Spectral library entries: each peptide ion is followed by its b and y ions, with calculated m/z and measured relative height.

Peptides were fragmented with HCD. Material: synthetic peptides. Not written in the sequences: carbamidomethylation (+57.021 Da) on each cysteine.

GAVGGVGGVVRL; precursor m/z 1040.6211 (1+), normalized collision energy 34
285.156: 22 <b4>
288.203: 33 <y2>
342.177: 100 <b5>
387.271: 22 <y3>
441.246: 56 <b6>
543.361: 22 <y5>
555.289: 67 <b8>
600.383: 22 <y6>
654.357: 67 <b9>
699.451: 11 <y7>
753.425: 22 <b10>
756.473: 22 <y8>
813.494: 22 <y9>
909.526: 100 <b11>

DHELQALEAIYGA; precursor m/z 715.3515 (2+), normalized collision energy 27
147.076: 10 <y2>
310.140: 81 <y3>
382.136: 3 <b3>
404.203: 12 <b7²⁺>
423.224: 6 <y4>
468.725: 54 <b8²⁺>
494.261: 3 <y5>
495.220: 7 <b4>
504.243: 85 <b9²⁺>
560.785: 20 <b10²⁺>
623.278: 12 <b5>
642.317: 3 <b11²⁺>
670.828: 3 <b12²⁺>
694.315: 17 <b6>
807.400: 22 <b7>
935.483: 1 <y9>
936.442: 30 <b8>
1007.479: 100 <b9>
1120.563: 61 <b10>
1283.627: 1 <b11>

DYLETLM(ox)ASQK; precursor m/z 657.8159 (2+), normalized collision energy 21
147.113: 10 <y1>
275.171: 7 <y2>
279.098: 96 <b2>
362.203: 19 <y3>
392.182: 49 <b3>
397.707: 2 <y7²⁺>
433.241: 20 <y4>
462.229: 3 <y8²⁺>
518.771: 60 <y9²⁺>
521.224: 26 <b4>
580.276: 30 <y5>
600.302: 4 <y10²⁺>
622.272: 12 <b5>
693.360: 31 <y6>
735.356: 7 <b6>
794.408: 86 <y7>
882.391: 7 <b7>
923.450: 100 <y8>
953.428: 8 <b8>
1036.534: 42 <y9>
1040.460: 3 <b9>
1168.519: 2 <b10>

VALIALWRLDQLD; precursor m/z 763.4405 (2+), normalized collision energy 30
134.045: 6 <y1>
171.113: 47 <b2>
247.129: 20 <y2>
284.197: 89 <b3>
375.187: 3 <y3>
397.281: 16 <b4>
462.295: 1 <b8²⁺>
468.318: 26 <b5>
581.402: 7 <b6>
603.298: 2 <y5>
640.380: 4 <b11²⁺>
759.400: 23 <y6>
767.481: 2 <b7>
923.583: 13 <b8>
945.479: 60 <y7>
1036.667: 10 <b9>
1058.563: 48 <y8>
1129.600: 100 <y9>
1151.693: 21 <b10>
1242.684: 31 <y10>
1279.752: 22 <b11>
1355.768: 7 <y11>
1426.805: 2 <y12>

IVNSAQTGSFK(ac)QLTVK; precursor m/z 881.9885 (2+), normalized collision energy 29
147.113: 19 <y1>
213.160: 41 <b2>
246.181: 8 <y2>
327.203: 27 <b3>
347.229: 22 <y3>
414.235: 9 <b4>
460.313: 17 <y4>
485.272: 7 <b5>
588.372: 8 <y5>
613.330: 8 <b6>
758.477: 16 <y6>
905.545: 17 <y7>
992.578: 29 <y8>
1049.599: 64 <y9>
1150.647: 100 <y10>
1278.705: 64 <y11>
1349.742: 28 <y12>
1436.774: 29 <y13>
1550.817: 6 <y14>

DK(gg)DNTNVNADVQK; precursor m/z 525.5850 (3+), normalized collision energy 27
147.113: 6 <y1>
275.171: 9 <y2>
337.677: 3 <y6²⁺>
344.648: 5 <b5²⁺>
358.172: 8 <b2>
374.240: 10 <y3>
387.211: 4 <y7²⁺>
401.670: 8 <b6²⁺>
451.204: 5 <b7²⁺>
473.199: 6 <b3>
489.267: 20 <y4>
508.226: 3 <b8²⁺>
543.744: 3 <b9²⁺>
560.304: 44 <y5>
587.242: 7 <b4>
674.347: 100 <y6>
688.290: 16 <b5>
714.821: 2 <b12²⁺>
730.360: 5 <y12²⁺>
773.415: 24 <y7>
802.333: 37 <b6>
887.458: 7 <y8>
901.401: 6 <b7>

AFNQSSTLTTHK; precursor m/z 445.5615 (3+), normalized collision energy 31
147.113: 96 <y1>
219.113: 44 <b2>
284.172: 48 <y2>
385.219: 38 <y3>
437.735: 13 <y8²⁺>
461.214: 16 <b4>
486.267: 100 <y4>
501.764: 14 <y9²⁺>
558.786: 23 <y10²⁺>
599.351: 57 <y5>
700.399: 36 <y6>
787.431: 61 <y7>
874.463: 97 <y8>

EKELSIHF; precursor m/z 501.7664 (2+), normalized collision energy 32
166.086: 12 <y1>
258.145: 7 <b2>
303.145: 100 <y2>
387.187: 11 <b3>
416.229: 9 <y3>
419.227: 9 <b7²⁺>
437.245: 18 <y7²⁺>
503.261: 38 <y4>
587.304: 2 <b5>
616.345: 35 <y5>
700.388: 5 <b6>
745.388: 56 <y6>
837.446: 2 <b7>
873.483: 1 <y7>

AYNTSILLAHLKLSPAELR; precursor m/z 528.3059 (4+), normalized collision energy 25
175.119: 1 <y1>
235.108: 45 <b2>
288.203: 8 <y2>
293.171: 6 <y5²⁺>
349.151: 6 <b3>
388.568: 2 <y10³⁺>
412.247: 2 <y11³⁺>
417.246: 2 <y3>
449.942: 2 <y12³⁺>
450.198: 2 <b4>
457.277: 3 <y8²⁺>
487.636: 7 <y13³⁺>
513.819: 4 <y9²⁺>
525.331: 7 <y14³⁺>
554.342: 21 <y15³⁺>
582.348: 22 <y10²⁺>
585.336: 17 <y5>
588.024: 59 <y16³⁺>
617.867: 20 <y11²⁺>
626.039: 100 <y17³⁺>
672.367: 11 <y6>
674.409: 34 <y12²⁺>
680.393: 14 <y18³⁺>
730.951: 61 <y13²⁺>
785.452: 10 <y7>
787.493: 35 <y14²⁺>
831.009: 91 <y15²⁺>
876.483: 2 <b8>
881.533: 11 <y16²⁺>
913.547: 3 <y8>